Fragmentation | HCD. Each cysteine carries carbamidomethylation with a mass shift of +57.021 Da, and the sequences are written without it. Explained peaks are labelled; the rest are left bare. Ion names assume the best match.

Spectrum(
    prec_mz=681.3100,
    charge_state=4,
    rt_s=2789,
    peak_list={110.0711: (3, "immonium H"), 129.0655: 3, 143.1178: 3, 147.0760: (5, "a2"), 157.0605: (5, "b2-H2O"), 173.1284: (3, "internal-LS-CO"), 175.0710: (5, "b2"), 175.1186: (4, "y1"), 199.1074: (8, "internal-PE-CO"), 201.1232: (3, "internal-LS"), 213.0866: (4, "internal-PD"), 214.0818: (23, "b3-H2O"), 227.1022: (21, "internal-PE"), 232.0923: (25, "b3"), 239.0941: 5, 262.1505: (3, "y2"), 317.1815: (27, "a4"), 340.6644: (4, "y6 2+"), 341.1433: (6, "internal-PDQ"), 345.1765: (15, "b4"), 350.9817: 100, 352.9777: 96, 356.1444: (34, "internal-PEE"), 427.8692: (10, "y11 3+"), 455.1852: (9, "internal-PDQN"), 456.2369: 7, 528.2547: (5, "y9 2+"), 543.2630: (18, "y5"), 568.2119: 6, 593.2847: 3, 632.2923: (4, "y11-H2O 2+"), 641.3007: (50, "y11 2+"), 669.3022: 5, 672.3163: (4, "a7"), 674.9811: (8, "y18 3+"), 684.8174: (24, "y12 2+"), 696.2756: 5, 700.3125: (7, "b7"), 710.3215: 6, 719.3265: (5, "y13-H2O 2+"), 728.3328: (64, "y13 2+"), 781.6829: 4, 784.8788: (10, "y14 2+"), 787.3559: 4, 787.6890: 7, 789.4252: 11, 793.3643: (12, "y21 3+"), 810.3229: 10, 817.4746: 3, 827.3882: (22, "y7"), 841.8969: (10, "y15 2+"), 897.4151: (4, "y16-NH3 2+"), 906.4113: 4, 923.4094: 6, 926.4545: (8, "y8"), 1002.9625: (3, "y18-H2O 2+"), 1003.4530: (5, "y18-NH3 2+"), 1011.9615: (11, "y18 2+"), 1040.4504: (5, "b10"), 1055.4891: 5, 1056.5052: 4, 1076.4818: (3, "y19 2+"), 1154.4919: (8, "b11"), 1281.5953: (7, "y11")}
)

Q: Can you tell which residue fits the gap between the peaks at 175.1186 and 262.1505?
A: Measured gap 87.0319 versus residue mass 87.0320: a match to serine (S).

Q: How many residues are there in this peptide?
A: 25 residues in total.

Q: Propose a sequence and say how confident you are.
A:
1. SSGLPEEPDQNLSSPEEVFHSGHSR, probability 99%